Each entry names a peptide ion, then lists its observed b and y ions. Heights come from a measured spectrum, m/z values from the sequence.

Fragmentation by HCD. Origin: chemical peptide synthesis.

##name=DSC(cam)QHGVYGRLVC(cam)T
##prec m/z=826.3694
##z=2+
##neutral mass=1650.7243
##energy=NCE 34
(120.066 20) = y1+
(203.066 170) = b2+
(280.096 370) = y2+
(363.097 210) = b3+
(379.165 30) = y3+
(491.155 100) = b4+
(492.249 10) = y4+
(580.749 310) = b10++
(581.295 430) = y10++
(628.214 220) = b5+
(637.291 180) = b11++
(645.325 20) = y11++
(648.350 50) = y5+
(685.236 270) = b6+
(686.825 190) = b12++
(705.371 300) = y6+
(725.340 60) = y12++
(766.840 100) = b13++
(768.856 110) = y13++
(784.304 180) = b7+
(868.435 480) = y7+
(947.368 50) = b8+
(967.503 200) = y8+
(1024.524 999) = y9+
(1160.490 20) = b10+
(1161.583 350) = y10+
(1273.574 20) = b11+
(1289.642 50) = y11+
(1372.643 20) = b12+

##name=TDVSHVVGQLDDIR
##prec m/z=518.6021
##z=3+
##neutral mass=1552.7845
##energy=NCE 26
(175.119 110) = y1+
(217.082 539) = b2+
(270.624 50) = b5++
(288.203 719) = y2+
(316.150 40) = b3+
(316.174 100) = y5++
(320.158 90) = b6++
(369.693 90) = b7++
(380.203 30) = y6++
(398.203 30) = b8++
(403.182 20) = b4+
(403.230 190) = y3+
(408.714 50) = y7++
(458.248 50) = y8++
(462.233 190) = b9++
(518.257 999) = y4+
(540.241 150) = b5+
(576.312 140) = y10++
(619.828 320) = y11++
(631.341 679) = y5+
(633.802 20) = b12++
(639.310 360) = b6+
(669.362 899) = y12++
(726.876 519) = y13++
(738.378 240) = b7+
(759.400 70) = y6+
(795.400 160) = b8+
(816.421 519) = y7+
(915.489 260) = y8+
(923.458 340) = b9+
(1014.558 90) = y9+

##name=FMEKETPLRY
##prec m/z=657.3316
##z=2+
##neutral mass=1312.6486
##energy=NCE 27
(182.081 20) = y1+
(279.116 370) = b2+
(338.182 50) = y2+
(408.159 200) = b3+
(451.266 20) = y3+
(453.756 280) = y7++
(518.277 400) = y8++
(536.254 60) = b4+
(548.319 509) = y4+
(566.795 180) = b9++
(583.797 470) = y9++
(649.367 679) = y5+
(665.296 200) = b5+
(766.344 140) = b6+
(778.409 999) = y6+
(906.504 579) = y7+
(976.481 30) = b8+
(1035.547 769) = y8+
(1166.587 60) = y9+

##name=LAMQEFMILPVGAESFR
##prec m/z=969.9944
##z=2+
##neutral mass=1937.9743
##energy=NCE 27
(175.119 20) = y1+
(185.128 30) = b2+
(316.169 30) = b3+
(322.187 20) = y2+
(409.219 40) = y3+
(444.228 50) = b4+
(538.262 40) = y4+
(573.270 90) = b5+
(666.321 80) = y6+
(720.339 90) = b6+
(765.389 30) = y7+
(851.379 120) = b7+
(862.442 999) = y8+
(964.463 150) = b8+
(975.526 569) = y9+
(1077.547 50) = b9+
(1088.610 300) = y10+
(1219.650 260) = y11+
(1366.719 230) = y12+
(1495.761 110) = y13+
(1623.820 30) = y14+

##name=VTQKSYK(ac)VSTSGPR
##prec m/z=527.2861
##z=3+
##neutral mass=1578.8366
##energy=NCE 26
(175.119 70) = y1+
(201.123 310) = b2+
(329.193 130) = y3+
(352.190 40) = y7++
(416.225 370) = y4+
(439.243 380) = b7++
(457.277 50) = b4+
(517.273 420) = y5+
(518.775 60) = y9++
(604.305 999) = y6+
(626.338 150) = y11++
(690.367 220) = y12++
(703.373 460) = y7+
(707.372 50) = b6+
(740.891 460) = y13++
(873.479 40) = y8+
(877.478 180) = b7+
(976.546 60) = b8+

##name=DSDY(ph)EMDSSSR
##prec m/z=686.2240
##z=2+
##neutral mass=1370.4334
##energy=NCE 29
(175.119 230) = y1+
(203.066 140) = b2+
(262.151 130) = y2+
(318.093 210) = b3+
(349.183 280) = y3+
(436.215 719) = y4+
(551.242 999) = y5+
(561.123 130) = b4+
(585.194 140) = y9++
(682.282 969) = y6+
(690.165 110) = b5+
(811.325 929) = y7+
(1054.355 519) = y8+
(1169.382 300) = y9+

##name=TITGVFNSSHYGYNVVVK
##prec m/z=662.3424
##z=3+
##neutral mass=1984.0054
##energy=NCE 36
(147.113 709) = y1+
(215.139 999) = b2+
(246.181 849) = y2+
(316.187 100) = b3+
(345.250 340) = y3+
(373.208 30) = b4+
(444.318 70) = y4+
(539.788 100) = y9++
(558.361 80) = y5+
(583.304 50) = y10++
(626.820 70) = y11++
(683.841 80) = y12++
(714.333 80) = b13++
(721.424 40) = y6+
(757.375 210) = y13++
(778.446 280) = y7+
(806.910 40) = y14++
(835.420 100) = y15++
(885.944 110) = y16++
(941.509 240) = y8+
(1078.568 150) = y9+
(1165.600 100) = y10+
(1252.632 100) = y11+
(1366.675 60) = y12+
(1427.659 100) = b13+
(1513.743 40) = y13+

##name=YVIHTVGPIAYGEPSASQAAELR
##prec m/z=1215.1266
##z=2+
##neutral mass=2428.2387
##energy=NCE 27
(288.203 91) = y2+
(513.282 363) = b4+
(614.330 454) = b5+
(713.398 363) = b6+
(770.420 363) = b7+
(980.556 91) = b9+
(1027.519 726) = y20++
(1029.532 545) = y10+
(1051.594 182) = b10+
(1084.061 182) = y21++
(1378.660 272) = y13+
(1400.721 182) = b13+
(1449.697 272) = y14+
(1659.834 454) = y16+
(1716.855 999) = y17+
(1815.924 272) = y18+
(1916.971 182) = y19+

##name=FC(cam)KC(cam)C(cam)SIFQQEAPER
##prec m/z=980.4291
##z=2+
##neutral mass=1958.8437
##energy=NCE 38
(175.119 709) = y1+
(304.162 60) = y2+
(308.106 609) = b2+
(401.214 809) = y3+
(472.251 999) = y4+
(596.232 340) = b4+
(601.294 290) = y5+
(729.353 340) = y6+
(857.411 380) = y7+
(1004.480 999) = y8+
(1117.564 390) = y9+
(1204.596 559) = y10+
(1364.626 839) = y11+
(1524.657 769) = y12+
(1652.752 170) = y13+

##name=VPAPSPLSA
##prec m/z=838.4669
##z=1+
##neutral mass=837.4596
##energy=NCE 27
(197.128 60) = b2+
(268.166 50) = b3+
(365.218 50) = b4+
(387.224 519) = y4+
(452.250 330) = b5+
(474.256 60) = y5+
(549.303 20) = b6+
(571.309 999) = y6+
(642.346 180) = y7+
(662.387 230) = b7+
(739.398 340) = y8+
(749.419 100) = b8+

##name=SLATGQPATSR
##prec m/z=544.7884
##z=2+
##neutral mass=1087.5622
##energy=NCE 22
(175.119 10) = y1+
(201.123 619) = b2+
(262.151 50) = y2+
(272.160 390) = b3+
(330.177 10) = y6++
(358.688 10) = y7++
(363.199 50) = y3+
(373.208 250) = b4+
(409.212 100) = y8++
(430.230 60) = b5+
(434.236 20) = y4+
(444.730 729) = y9++
(501.272 40) = y10++
(531.289 999) = y5+
(558.288 230) = b6+
(659.347 120) = y6+
(716.369 370) = y7+
(726.378 10) = b8+
(817.416 360) = y8+
(827.426 10) = b9+
(888.453 380) = y9+